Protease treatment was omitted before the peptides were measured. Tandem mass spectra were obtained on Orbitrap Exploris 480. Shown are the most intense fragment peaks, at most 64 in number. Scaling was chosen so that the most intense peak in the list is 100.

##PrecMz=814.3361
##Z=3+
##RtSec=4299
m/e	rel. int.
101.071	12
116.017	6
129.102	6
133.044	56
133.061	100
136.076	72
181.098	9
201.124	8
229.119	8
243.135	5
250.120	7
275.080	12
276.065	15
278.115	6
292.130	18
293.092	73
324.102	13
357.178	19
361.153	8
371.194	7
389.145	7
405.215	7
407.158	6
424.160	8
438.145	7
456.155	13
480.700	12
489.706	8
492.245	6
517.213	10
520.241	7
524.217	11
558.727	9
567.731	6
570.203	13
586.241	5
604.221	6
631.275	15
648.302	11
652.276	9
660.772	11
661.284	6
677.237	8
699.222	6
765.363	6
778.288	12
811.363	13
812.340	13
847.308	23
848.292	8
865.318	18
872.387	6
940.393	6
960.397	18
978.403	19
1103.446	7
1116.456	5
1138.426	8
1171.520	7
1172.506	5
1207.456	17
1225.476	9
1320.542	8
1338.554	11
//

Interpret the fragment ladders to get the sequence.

At charge 3+, a precursor m/z of 814.3361 gives a neutral mass of 2439.986 Da.

Series: y; read from: C-terminus; start: water plus a proton (19.018):
y1 133.061: +114.043 = N
y2 293.092: +160.031 = C(+57.02)
y3 456.155: +163.063 = Y
y4 570.203: +114.048 = N
y6 812.340: +242.137 = perhaps E + L/I, or K + N (order unknown)
y7 940.393: +128.053 = Q
y8 1103.446: +163.053 = Y
From the last y ion to the intact peptide (MH+): 1337.55 = an unread stretch

b series (read from the N-terminus; start 1.007, a proton):
b2 229.119: +228.112 = perhaps D + L/I, or E + V, or M + P (order unknown)
b3 357.178: +128.059 = Q
b4 517.213: +160.035 = C(+57.02)
b5 677.237: +160.024 = C(+57.02)
b6 778.288: +101.051 = T
b7 865.318: +87.030 = S
b8 978.403: +113.085 = L/I
b9 1138.426: +160.023 = C(+57.02)
b10 1225.476: +87.050 = S
b11 1338.554: +113.078 = L/I

These steps get as far as [228.112 Da]QC(+57.02)C(+57.02)TSLC(+57.02)SLYQ[242.137 Da]NYC(+57.02)N, leaving the gaps open. L = Leu or Ile.

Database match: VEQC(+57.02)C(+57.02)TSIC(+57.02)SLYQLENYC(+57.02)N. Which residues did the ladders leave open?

VE weighs 228.111, for the gap of 228.112.
LE weighs 242.127, for the gap of 242.137.
The peptide's calculated mass is 2439.980 Da.

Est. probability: 0.99
Fragment ions:
- immonium Q, 101.07
- immonium C(cam), 133.04
- y1, 133.06
- immonium Y, 136.08
- a2, 201.12
- b2, 229.12
- int. LE, 243.14
- int. NY-CO, 250.12
- y2-H2O, 275.08
- y2-NH3, 276.07
- int. NY, 278.12
- int. YQ, 292.13
- y2, 293.09
- int. YC(+57.02), 324.10
- b3, 357.18
- int. SIC(+57.02), 361.15
- int. QLE, 371.19
- int. ENY-H2O, 389.15
- int. LYQ, 405.22
- int. ENY, 407.16
- y3-H2O, 438.15
- y3, 456.16
- int. SLYQ, 492.25
- b4, 517.21
- int. LENY, 520.24
- int. C(+57.02)SLY, 524.22
- y4, 570.20
- b5, 677.24
- b6, 778.29
- y6, 812.34
- b7-H2O, 847.31
- b7-NH3, 848.29
- b7, 865.32
- y7, 940.39
- b8-H2O, 960.40
- b8, 978.40
- y8, 1103.45
- b9, 1138.43
- b10-H2O, 1207.46
- b10, 1225.48
- b11-H2O, 1320.54
- b11, 1338.55